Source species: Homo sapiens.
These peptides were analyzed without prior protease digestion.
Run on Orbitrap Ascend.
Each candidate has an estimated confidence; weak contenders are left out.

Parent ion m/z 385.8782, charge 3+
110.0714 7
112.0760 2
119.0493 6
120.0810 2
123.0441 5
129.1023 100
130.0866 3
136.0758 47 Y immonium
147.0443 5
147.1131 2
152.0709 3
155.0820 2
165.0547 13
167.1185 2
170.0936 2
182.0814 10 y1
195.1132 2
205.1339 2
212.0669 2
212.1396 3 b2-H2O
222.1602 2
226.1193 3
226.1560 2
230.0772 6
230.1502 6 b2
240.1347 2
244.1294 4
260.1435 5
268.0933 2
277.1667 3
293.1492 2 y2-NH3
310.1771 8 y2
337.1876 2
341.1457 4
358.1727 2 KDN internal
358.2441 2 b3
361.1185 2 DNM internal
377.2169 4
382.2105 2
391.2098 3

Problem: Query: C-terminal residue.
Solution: Tyrosine, symbol Y.

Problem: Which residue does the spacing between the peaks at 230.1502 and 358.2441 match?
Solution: The residue matching the gap of 128.0939 is lysine (K), residue mass 128.0950.

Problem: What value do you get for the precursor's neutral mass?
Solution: Neutral mass = 3 × (m/z − 1.00728) = 1154.613 Da.

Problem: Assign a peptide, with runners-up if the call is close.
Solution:
- KTKKDNMKY (prob. 98%)

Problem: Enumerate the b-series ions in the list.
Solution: b2 and b3.

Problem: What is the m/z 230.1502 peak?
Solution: You are looking at b2 at m/z 230.1502, which corresponds to the first 2 residues (KT), charge 1+.